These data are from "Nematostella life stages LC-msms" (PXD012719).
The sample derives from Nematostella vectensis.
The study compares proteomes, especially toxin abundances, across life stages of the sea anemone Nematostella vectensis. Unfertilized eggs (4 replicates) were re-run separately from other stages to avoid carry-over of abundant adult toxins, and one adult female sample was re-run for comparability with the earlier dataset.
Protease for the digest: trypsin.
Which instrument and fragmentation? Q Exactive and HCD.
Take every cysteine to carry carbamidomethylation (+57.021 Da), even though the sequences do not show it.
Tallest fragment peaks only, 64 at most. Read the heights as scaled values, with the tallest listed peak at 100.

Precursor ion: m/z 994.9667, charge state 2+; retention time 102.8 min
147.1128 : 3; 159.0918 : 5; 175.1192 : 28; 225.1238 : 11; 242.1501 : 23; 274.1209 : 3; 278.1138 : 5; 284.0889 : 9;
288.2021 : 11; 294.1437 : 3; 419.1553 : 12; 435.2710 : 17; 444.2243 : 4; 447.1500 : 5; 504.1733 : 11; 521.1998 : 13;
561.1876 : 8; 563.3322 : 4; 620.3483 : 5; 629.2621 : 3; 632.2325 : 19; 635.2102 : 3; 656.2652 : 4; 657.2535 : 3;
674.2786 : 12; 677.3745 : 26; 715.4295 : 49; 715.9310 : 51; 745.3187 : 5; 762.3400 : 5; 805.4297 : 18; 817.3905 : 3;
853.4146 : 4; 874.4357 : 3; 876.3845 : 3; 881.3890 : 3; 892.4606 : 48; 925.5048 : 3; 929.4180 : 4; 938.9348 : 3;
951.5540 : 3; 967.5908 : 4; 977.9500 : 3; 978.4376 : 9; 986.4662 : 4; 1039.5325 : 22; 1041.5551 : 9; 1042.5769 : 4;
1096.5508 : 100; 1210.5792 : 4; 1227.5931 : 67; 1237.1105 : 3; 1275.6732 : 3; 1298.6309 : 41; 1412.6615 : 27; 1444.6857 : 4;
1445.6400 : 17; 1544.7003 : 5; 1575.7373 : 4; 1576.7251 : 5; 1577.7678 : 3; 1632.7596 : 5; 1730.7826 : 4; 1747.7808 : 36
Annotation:
y1	175.12
b2-NH3	225.12
b2	242.15
int(YN)	278.11
y2	288.20
y3	435.27
y4	563.33
y5	620.35
b6-NH3	674.28
y6	677.37
b7-NH3	745.32
b7	762.34
y7	805.43
y8	892.46
y17-H2O²⁺	929.42
y9	1039.53
y10	1096.55
y11-NH3	1210.58
y11	1227.59
y12	1298.63
y13	1412.66
y14	1575.74
y15	1632.76
y16	1747.78
Candidate: LQN(deam)GYNAMGFSQGGQFLR 0.99
Modified residues: deamidation on N3
Precursor mass error: -1.1 ppm
Bond coverage: 16 of 17
Species: Nematostella vectensis
Observed mass: 1987.919 Da
Order taken from the database: L1-Q2